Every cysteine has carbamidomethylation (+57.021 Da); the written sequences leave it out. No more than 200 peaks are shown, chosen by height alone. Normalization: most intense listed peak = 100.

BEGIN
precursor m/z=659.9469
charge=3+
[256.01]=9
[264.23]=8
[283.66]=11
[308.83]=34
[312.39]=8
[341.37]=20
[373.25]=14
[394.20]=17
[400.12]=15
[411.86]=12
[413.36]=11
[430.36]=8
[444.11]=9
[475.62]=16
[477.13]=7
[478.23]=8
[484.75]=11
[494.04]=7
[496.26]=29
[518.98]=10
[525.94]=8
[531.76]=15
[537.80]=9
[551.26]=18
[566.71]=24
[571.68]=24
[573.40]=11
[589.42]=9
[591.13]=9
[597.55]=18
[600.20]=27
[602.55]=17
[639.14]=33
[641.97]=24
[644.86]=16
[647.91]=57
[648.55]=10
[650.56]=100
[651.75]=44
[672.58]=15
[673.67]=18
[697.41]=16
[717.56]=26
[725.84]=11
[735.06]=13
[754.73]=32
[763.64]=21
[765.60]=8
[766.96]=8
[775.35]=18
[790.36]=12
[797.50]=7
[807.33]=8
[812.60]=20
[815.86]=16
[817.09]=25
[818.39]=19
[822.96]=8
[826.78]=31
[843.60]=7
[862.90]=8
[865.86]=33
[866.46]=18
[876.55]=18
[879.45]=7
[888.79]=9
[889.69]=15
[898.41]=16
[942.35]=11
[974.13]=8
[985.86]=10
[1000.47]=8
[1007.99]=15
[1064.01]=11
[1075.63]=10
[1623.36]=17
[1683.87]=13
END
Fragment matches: 308.83 = y6^2, 797.50 = y7 +T(ph), 898.41 = y8 +T, 373.25 = b4, 430.36 = b5 +G, 591.13 = b13^2, 865.86 = b18^2, 1075.63 = y11-H3PO4, 697.41 = y14-H3PO4^2, 725.84 = y15-H3PO4^2, 754.73 = y16-H3PO4^2, 256.01 = b3-H2O, 496.26 = b11-H2O^2, 531.76 = b12-H2O^2, 807.33 = b17-H2O^2, 817.09 = b18-H3PO4^2
Possible identities:
#1 EGSVGGNM(ox)GGM(ox)ATT(ph)PTAVTK (toss-up)
#2 EGS(ph)VGGNM(ox)GGM(ox)ATTPTAVTK (long shot)
#3 EGSVGGNM(ox)GGM(ox)AT(ph)TPTAVTK (long shot)
Too few site-determining ions to place the modification firmly.
Measured neutral mass: 1976.819 Da

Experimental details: The sample: organism: Chlamydomonas reinhardtii; material: cells; genotype: wild type; medium: photoautotrophic, nitrogen-deficient, air with 5% CO2. Proteins were proteolysed with trypsin. The peptides were measured on LTQ Orbitrap. Fragment tolerance: 0.5 m/z.